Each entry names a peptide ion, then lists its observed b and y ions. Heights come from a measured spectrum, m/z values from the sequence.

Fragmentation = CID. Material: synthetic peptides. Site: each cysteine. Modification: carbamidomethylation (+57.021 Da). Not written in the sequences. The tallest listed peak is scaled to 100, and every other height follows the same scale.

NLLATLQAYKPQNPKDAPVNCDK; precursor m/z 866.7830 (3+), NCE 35
'268.610': 2.6 = y4++,
'318.145': 5.1 = y5++,
'341.218': 15.4 = b3,
'412.255': 9.0 = b4,
'422.170': 2.6 = y3,
'459.703': 2.6 = y8++,
'513.303': 9.0 = b5,
'536.213': 7.7 = y4,
'558.824': 1.3 = b10++,
'572.277': 14.1 = y10++,
'607.351': 23.1 = b11++,
'626.387': 9.0 = b6,
'629.298': 5.1 = y11++,
'635.282': 3.8 = y5,
'671.380': 10.3 = b12++,
'693.328': 5.1 = y12++,
'728.401': 5.1 = b13++,
'732.334': 23.1 = y6,
'741.854': 51.3 = y13++,
'754.446': 20.5 = b7,
'776.928': 19.2 = b14++,
'803.372': 50.0 = y7,
'805.901': 38.5 = y14++,
'825.483': 12.8 = b8,
'840.975': 9.0 = b15++,
'887.433': 38.5 = y15++,
'898.489': 6.4 = b16++,
'918.399': 17.9 = y8,
'922.952': 68.0 = y16++,
'934.007': 7.7 = b17++,
'982.534': 2.6 = b18++,
'986.981': 59.0 = y17++,
'988.546': 6.4 = b9,
'1032.068': 2.6 = b19++,
'1043.523': 43.6 = y18++,
'1046.494': 5.1 = y9,
'1089.089': 6.4 = b20++,
'1094.047': 66.7 = y19++,
'1116.641': 5.1 = b10,
'1129.565': 100.0 = y20++,
'1143.546': 10.3 = y10,
'1169.105': 11.5 = b21++,
'1186.107': 47.4 = y21++,
'1226.618': 20.5 = b22++,
'1242.649': 1.3 = y22++,
'1257.589': 3.8 = y11,
'1341.753': 2.6 = b12,
'1385.648': 1.3 = y12,
'1455.795': 11.5 = b13,
'1482.701': 12.8 = y13,
'1610.796': 1.3 = y14

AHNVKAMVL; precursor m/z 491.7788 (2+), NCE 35
'209.103': 45.0 = b2,
'231.170': 14.0 = y2,
'311.177': 1.0 = b6++,
'323.146': 11.0 = b3,
'362.211': 3.0 = y3,
'376.697': 6.0 = b7++,
'387.731': 3.0 = y7++,
'422.215': 25.0 = b4,
'426.231': 100.0 = b8++,
'433.248': 14.0 = y4,
'456.260': 33.0 = y8++,
'550.310': 5.0 = b5,
'561.343': 12.0 = y5,
'621.347': 5.0 = b6,
'660.411': 14.0 = y6,
'752.387': 19.0 = b7,
'774.454': 65.0 = y7,
'851.456': 15.0 = b8

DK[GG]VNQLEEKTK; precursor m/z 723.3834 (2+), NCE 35
'248.160': 12.0 = y2,
'358.172': 22.0 = b2,
'376.255': 12.0 = y3,
'406.717': 1.0 = b6++,
'438.245': 2.0 = y7++,
'457.241': 27.0 = b3,
'471.238': 2.0 = b7++,
'495.267': 1.0 = y8++,
'505.298': 28.0 = y4,
'535.759': 2.0 = b8++,
'544.801': 7.0 = y9++,
'571.283': 8.0 = b4,
'599.807': 6.0 = b9++,
'634.341': 22.0 = y5,
'650.331': 17.0 = b10++,
'665.870': 100.0 = y10++,
'699.342': 21.0 = b5,
'747.425': 23.0 = y6,
'812.426': 11.0 = b6,
'875.483': 15.0 = y7,
'941.469': 21.0 = b7,
'989.526': 71.0 = y8,
'1070.511': 21.0 = b8,
'1088.595': 56.0 = y9,
'1198.606': 11.0 = b9,
'1299.654': 8.0 = b10

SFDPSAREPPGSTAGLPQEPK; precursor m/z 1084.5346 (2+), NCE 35
'598.320': 9.0 = y5,
'768.425': 1.0 = y7,
'890.400': 6.0 = b8,
'909.971': 100.0 = y18++,
'940.510': 1.0 = y9,
'962.955': 2.0 = b19++,
'967.484': 2.0 = y19++,
'1278.669': 9.0 = y13,
'1570.750': 11.0 = b16,
'1924.904': 4.0 = b19

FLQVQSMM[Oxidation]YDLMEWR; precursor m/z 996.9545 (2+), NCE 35
'361.198': 32.0 = y2,
'389.218': 25.0 = b3,
'488.287': 17.0 = b4,
'490.241': 41.0 = y3,
'616.345': 18.0 = b5,
'621.281': 50.0 = y4,
'689.285': 3.0 = y10++,
'703.377': 9.0 = b6,
'734.365': 33.0 = y5,
'753.315': 5.0 = y11++,
'802.849': 5.0 = y12++,
'834.418': 11.0 = b7,
'849.392': 51.0 = y6,
'866.878': 40.0 = y13++,
'923.420': 8.0 = y14++,
'981.453': 19.0 = b8,
'1012.456': 39.0 = y7,
'1144.517': 18.0 = b9,
'1159.491': 43.0 = y8,
'1259.543': 19.0 = b10,
'1290.532': 37.0 = y9,
'1372.628': 27.0 = b11,
'1377.564': 100.0 = y10,
'1503.668': 31.0 = b12,
'1505.622': 63.0 = y11,
'1604.691': 32.0 = y12,
'1632.711': 19.0 = b13,
'1732.749': 3.0 = y13,
'1818.790': 9.0 = b14

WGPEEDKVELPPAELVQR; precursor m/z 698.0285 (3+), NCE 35
'402.246': 2.0 = y3,
'406.735': 5.0 = y7++,
'455.261': 100.0 = y8++,
'470.203': 4.0 = b4,
'471.222': 2.0 = b8++,
'511.803': 5.0 = y9++,
'515.330': 2.0 = y4,
'535.743': 4.0 = b9++,
'576.325': 1.0 = y10++,
'592.285': 13.0 = b10++,
'599.246': 3.0 = b5,
'625.859': 2.0 = y11++,
'640.812': 14.0 = b11++,
'644.373': 4.0 = y5,
'689.906': 10.0 = y12++,
'714.273': 3.0 = b6,
'715.410': 4.0 = y6,
'724.856': 1.0 = b13++,
'789.378': 2.0 = b14++,
'811.941': 2.0 = y14++,
'812.462': 24.0 = y7,
'845.920': 2.0 = b15++,
'895.454': 1.0 = b16++,
'909.515': 23.0 = y8,
'924.989': 6.0 = y16++,
'941.436': 2.0 = b8,
'953.499': 6.0 = y17++,
'959.483': 2.0 = b17++,
'1022.599': 2.0 = y9,
'1070.479': 4.0 = b9,
'1183.563': 26.0 = b10

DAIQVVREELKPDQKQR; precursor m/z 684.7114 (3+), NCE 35
'300.155': 3.0 = b3,
'303.178': 2.0 = y2,
'386.209': 11.0 = y6++,
'428.214': 2.0 = b4,
'431.272': 2.0 = y3,
'450.257': 4.0 = y7++,
'456.251': 1.0 = b8++,
'506.799': 8.0 = y8++,
'527.282': 3.0 = b5,
'559.331': 26.0 = y4,
'571.320': 4.0 = y9++,
'577.314': 1.0 = b10++,
'626.351': 3.0 = b6,
'635.841': 2.0 = y10++,
'641.362': 3.0 = b11++,
'674.358': 4.0 = y5,
'713.892': 5.0 = y11++,
'747.402': 18.0 = b13++,
'763.426': 7.0 = y12++,
'771.411': 100.0 = y6,
'782.452': 3.0 = b7,
'812.960': 16.0 = y13++,
'875.478': 3.0 = b15++,
'876.989': 29.0 = y14++,
'899.506': 5.0 = y7,
'911.495': 5.0 = b8,
'933.531': 6.0 = y15++,
'939.508': 4.0 = b16++,
'969.050': 1.0 = y16++,
'1012.590': 3.0 = y8,
'1040.537': 22.0 = b9,
'1153.621': 26.0 = b10,
'1281.716': 7.0 = b11

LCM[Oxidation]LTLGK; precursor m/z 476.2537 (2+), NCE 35
'147.113': 4.0 = y1,
'204.134': 16.0 = y2,
'266.179': 2.0 = y5++,
'274.122': 38.0 = b2,
'317.218': 18.0 = y3,
'339.696': 1.0 = y6++,
'418.266': 21.0 = y4,
'419.712': 48.0 = y7++,
'421.157': 9.0 = b3,
'531.350': 21.0 = y5,
'534.241': 6.0 = b4,
'635.289': 6.0 = b5,
'678.385': 100.0 = y6,
'748.373': 7.0 = b6,
'805.395': 8.0 = b7,
'838.416': 24.0 = y7

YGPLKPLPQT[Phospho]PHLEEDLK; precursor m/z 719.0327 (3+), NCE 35
'260.197': 49.0 = y2,
'280.166': 2.0 = b5++,
'318.145': 11.0 = b3,
'375.224': 4.0 = y3,
'385.234': 1.0 = b7++,
'431.229': 12.0 = b4,
'442.230': 10.0 = y7++,
'490.756': 52.0 = y8++,
'497.790': 2.0 = b9++,
'504.266': 4.0 = y4,
'559.324': 13.0 = b5,
'581.263': 3.0 = y9++,
'588.297': 3.0 = b10++,
'633.309': 7.0 = y5,
'636.823': 4.0 = b11++,
'645.292': 26.0 = y10++,
'656.377': 11.0 = b6,
'693.819': 41.0 = y11++,
'705.352': 5.0 = b12++,
'746.393': 12.0 = y6,
'750.361': 37.0 = y12++,
'761.895': 4.0 = b13++,
'769.461': 19.0 = b7,
'798.887': 34.0 = y13++,
'826.416': 8.0 = b14++,
'862.935': 10.0 = y14++,
'866.513': 3.0 = b8,
'883.452': 4.0 = y7,
'890.937': 15.0 = b15++,
'919.477': 4.0 = y15++,
'948.451': 100.0 = b16++,
'968.003': 3.0 = y16++,
'980.505': 11.0 = y8,
'994.572': 6.0 = b9,
'996.514': 7.0 = y17++,
'1004.993': 11.0 = b17++,
'1161.519': 3.0 = y9,
'1175.586': 5.0 = b10,
'1272.639': 1.0 = b11